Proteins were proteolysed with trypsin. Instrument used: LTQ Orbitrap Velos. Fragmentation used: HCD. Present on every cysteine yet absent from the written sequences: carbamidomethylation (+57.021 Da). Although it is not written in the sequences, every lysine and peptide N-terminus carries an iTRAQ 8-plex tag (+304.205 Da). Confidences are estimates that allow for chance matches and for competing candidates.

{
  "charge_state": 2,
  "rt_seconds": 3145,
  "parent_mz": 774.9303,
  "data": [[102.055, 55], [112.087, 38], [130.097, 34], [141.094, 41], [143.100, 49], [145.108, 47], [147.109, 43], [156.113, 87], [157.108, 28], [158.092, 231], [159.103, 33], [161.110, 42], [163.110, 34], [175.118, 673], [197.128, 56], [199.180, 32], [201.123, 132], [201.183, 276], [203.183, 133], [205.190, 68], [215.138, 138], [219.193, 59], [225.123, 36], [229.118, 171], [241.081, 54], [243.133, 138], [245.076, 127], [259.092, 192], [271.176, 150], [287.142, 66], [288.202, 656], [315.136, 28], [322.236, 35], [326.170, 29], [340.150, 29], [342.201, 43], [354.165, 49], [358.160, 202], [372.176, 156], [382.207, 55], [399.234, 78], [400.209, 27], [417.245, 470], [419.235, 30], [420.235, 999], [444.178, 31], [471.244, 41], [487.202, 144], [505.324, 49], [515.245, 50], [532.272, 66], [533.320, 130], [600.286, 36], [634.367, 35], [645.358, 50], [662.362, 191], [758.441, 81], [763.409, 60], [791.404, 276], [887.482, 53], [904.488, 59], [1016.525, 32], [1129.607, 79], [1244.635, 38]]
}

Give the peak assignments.
420.235 b1; 175.118 y1; 288.202 y2; 417.245 y3; 791.404 b4; 158.092 y1-NH3; 358.160 internal IDE; 259.092 internal EE; 662.362 b3; 229.118 internal ID; 372.176 internal IEE; 271.176 y2-NH3; 243.133 internal IE; 215.138 internal IE-CO; 201.123 internal ID-CO; 533.320 b2; 245.076 internal DE; 758.441 y6; 1129.607 y9; 399.234 y3-H2O; 532.272 y4; 763.409 a4; 904.488 b5; 102.055 imm. E; 241.081 internal EE-H2O; 887.482 y7; 645.358 y5; 515.245 y4-NH3; 505.324 a2; 354.165 internal IEE-H2O; 342.201 internal IID; 471.244 internal EIID; 112.087 imm. R-NH3; 225.123 internal IE-H2O; 634.367 a3; 1016.525 y8; 340.150 internal IDE-H2O; 157.108 y1-H2O

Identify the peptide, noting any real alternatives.
DIEEIIDELR (90%)

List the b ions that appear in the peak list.
b1, b2, b3, b4 and b5.

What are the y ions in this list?
y1, y2, y3, y4, y5, y6, y7, y8 and y9.